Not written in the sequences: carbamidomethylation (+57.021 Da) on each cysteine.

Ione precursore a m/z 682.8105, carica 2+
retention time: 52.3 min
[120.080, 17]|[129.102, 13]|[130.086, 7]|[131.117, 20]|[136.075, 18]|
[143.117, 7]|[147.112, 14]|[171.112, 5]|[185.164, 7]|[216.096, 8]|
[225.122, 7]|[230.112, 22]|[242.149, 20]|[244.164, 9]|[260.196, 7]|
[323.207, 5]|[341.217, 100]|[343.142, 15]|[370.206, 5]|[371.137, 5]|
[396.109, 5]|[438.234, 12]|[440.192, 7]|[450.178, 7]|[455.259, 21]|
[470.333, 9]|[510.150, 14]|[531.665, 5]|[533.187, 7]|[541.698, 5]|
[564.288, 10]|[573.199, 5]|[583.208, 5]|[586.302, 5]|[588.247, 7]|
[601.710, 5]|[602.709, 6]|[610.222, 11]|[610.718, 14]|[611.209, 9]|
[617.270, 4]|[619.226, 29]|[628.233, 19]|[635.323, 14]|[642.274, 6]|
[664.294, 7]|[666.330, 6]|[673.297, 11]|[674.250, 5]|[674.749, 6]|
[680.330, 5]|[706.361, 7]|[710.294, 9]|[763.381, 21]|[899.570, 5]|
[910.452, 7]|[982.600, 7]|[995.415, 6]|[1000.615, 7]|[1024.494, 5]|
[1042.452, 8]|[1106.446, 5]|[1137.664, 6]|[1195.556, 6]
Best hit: LQQFFNHHM(+15.99)F
Match confidence: outside chance
Fragment matches:
120.080	immonium F
225.122	b2-NH3
242.149	b2
370.206	b3
450.178	y3
995.415	y7
1106.446	y8-NH3

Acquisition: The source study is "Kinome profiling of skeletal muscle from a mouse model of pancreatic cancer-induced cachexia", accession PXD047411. The sample analysed here came from Mus musculus. The study examines how pancreatic cancer-induced cachexia changes the active kinome of skeletal muscle. Mice received orthotopic pancreatic cancer cells or a sham surgery. Quadriceps muscle was collected when tumour-bearing mice showed cachexia and was profiled by kinase inhibitor bead enrichment and LC-MS/MS. Recorded for this sample: strain: C57BL/6J; material: quadriceps muscle; extract: multiplexed kinase inhibitor bead enrichment. The digestion used trypsin. How were the spectra acquired? On Q Exactive HF, using HCD.